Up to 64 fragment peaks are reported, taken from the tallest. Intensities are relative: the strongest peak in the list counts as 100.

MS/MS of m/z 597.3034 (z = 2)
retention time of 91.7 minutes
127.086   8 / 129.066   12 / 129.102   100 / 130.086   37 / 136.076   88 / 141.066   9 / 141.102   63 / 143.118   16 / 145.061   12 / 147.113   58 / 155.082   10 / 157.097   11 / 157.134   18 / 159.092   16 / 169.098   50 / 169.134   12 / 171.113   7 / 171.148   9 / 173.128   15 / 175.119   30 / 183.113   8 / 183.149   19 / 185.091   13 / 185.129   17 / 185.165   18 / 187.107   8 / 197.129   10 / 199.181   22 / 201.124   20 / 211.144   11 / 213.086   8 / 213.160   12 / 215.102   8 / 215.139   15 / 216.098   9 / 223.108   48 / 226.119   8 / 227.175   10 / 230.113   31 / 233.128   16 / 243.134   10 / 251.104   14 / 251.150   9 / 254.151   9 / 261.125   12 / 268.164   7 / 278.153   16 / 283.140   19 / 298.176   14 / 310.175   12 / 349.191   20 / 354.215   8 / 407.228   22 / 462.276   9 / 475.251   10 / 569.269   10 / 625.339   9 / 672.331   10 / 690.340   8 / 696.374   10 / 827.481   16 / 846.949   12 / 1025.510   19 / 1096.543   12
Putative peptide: PANTNAYIAMK (very strong, 99%)
Cleavages seen: 9 of 10
From protein: Malate dehydrogenase (mdh, Q1LKG0)
Residues: 133-143
Termini: one end was not made by the enzyme
Stretches of unproven order: T4-N5
Ions assigned: 129.102 [y1-H2O] | 136.076 [immonium Y] | 141.102 [a2] | 147.113 [y1] | 169.098 [b2] | 130.086 [y1-NH3] | 349.191 [y3] | 1025.510 [y9] | 283.140 [b3] | 278.153 [y2] | 261.125 [y2-NH3] | 1096.543 [y10] | 696.374 [y6] | 569.269 [b6] | 625.339 [y5] | 462.276 [y4]

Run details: The sample derives from Cupriavidus metallidurans CH34. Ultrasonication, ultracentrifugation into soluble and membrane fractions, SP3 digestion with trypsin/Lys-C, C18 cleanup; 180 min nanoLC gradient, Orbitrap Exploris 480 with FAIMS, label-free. Proteolytic enzyme: trypsin. Spectra were acquired by HCD fragmentation; the instrument was Orbitrap Exploris 480.